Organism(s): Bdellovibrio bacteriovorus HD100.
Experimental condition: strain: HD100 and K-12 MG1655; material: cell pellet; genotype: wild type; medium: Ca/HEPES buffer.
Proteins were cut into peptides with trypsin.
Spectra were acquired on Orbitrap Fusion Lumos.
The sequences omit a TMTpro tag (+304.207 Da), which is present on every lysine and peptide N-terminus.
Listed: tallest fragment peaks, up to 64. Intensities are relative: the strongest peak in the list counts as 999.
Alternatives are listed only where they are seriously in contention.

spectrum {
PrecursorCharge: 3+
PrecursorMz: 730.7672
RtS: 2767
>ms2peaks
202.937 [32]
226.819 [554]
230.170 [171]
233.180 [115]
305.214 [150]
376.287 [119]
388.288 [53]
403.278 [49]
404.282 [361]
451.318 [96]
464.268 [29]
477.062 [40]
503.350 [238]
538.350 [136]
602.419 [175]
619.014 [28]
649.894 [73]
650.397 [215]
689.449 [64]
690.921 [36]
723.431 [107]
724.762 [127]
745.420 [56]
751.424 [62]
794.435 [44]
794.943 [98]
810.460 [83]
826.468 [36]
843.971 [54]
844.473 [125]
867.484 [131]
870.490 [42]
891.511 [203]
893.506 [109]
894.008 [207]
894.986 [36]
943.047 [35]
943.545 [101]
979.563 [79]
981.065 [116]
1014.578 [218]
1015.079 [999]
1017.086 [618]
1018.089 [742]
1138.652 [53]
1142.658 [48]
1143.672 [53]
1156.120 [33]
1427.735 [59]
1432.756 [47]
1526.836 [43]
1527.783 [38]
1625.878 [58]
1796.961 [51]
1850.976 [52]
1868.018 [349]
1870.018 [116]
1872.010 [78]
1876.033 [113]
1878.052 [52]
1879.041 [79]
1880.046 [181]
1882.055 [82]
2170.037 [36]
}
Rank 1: VVVSSDKGSGQSK - confident
Modifications: only the fixed ones | Explained intensity: 32% | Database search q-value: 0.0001 | From protein: Tol-Pal system protein TolB (tolB, Q6MRB2) | Location: 184-196 | Taxon: Bdellovibrio bacteriovorus | Observed mass: 2189.280 Da | Residues the ladder does not order: S5-D6, G10-Q11
Marked peaks:
305.21,whole tag
376.29,a1
404.28,b1
451.32,y1
503.35,b2
538.35,y2
602.42,b3
650.40,y7^2
689.45,b4
690.92,b8^2
723.43,y4
724.76,precursor-H2O^3
751.42,y9^2
794.94,y10^2
810.46,y5
844.47,y11^2
867.48,y6
870.49,b12^2
891.51,b6
894.01,y12^2